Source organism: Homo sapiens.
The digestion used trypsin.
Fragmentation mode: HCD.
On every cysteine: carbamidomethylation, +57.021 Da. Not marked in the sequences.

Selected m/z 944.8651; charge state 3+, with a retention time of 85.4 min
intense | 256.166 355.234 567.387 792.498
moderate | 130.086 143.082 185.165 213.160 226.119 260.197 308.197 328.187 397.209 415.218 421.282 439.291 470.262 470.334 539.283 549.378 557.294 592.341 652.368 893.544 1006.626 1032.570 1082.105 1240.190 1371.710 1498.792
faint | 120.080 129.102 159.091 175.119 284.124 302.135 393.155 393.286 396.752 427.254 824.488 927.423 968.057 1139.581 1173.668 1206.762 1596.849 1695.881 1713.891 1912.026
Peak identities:
* 129.102 = y1-H2O+
* 130.086 = y1-NH3+
* 143.082 = b1+
* 185.165 = internal-LV-CO
* 213.160 = internal-LV
* 226.119 = internal-PQ
* 256.166 = b2+
* 260.197 = y2+
* 284.124 = internal-VDS-H2O
* 302.135 = internal-VDS
* 308.197 = internal-PPL
* 328.187 = internal-LVD
* 355.234 = b3+
* 396.752 = y7++
* 415.218 = internal-LVDS
* 421.282 = internal-PPLL
* 470.262 = b4+
* 470.334 = y4+
* 539.283 = b5-H2O+
* 557.294 = b5+
* 567.387 = y5+
* 652.368 = b6-H2O+
* 792.498 = y7+
* 893.544 = y8+
* 968.057 = y17++
* 1006.626 = y9+
* 1032.570 = y18++
* 1082.105 = y19++
Candidate peptides: {"[+43.0058]-VLVDSLVEDDRTLQSLLTPQPPLLK": "very strong, 99%"}
Mass error: +3.2 ppm
Backbone bonds with an ion: 14 of 24
Protein: Nuclear pore complex protein Nup205 (NUP205, Q92621)
Organism: Homo sapiens